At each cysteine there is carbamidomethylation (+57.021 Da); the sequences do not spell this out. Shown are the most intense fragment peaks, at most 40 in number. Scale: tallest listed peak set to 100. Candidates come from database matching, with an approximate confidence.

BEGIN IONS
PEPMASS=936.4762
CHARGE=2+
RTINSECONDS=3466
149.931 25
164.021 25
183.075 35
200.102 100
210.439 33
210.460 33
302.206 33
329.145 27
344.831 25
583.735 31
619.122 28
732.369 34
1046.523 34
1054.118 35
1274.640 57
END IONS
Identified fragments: y8 (732.369), y11 (1046.523), y13 (1274.640), b2 (200.102), b3 (329.145), b2-NH3 (183.075)
Proposed sequence: AQELGVDLNTVTGTGPSGR - fairly confident, 90%
PTMs: none
Molecular formula: C77H130N24O30
Calculated monoisotopic mass: 1870.9385 Da
Mass error: -0.3 ppm
Matched intensity: 52%
Bonds covered: 5 of 18
Taxon: Phaeodactylum tricornutum
Observed mass: 1870.938 Da
Stretches of unproven order: A1-Q2, L4-V6, D7-L8, N9-V11, T12-R19

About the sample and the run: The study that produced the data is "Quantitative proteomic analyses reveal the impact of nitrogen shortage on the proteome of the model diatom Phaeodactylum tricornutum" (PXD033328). This sample is of Phaeodactylum tricornutum origin. The protease here was trypsin. Which instrument and fragmentation? Q Exactive HF and HCD.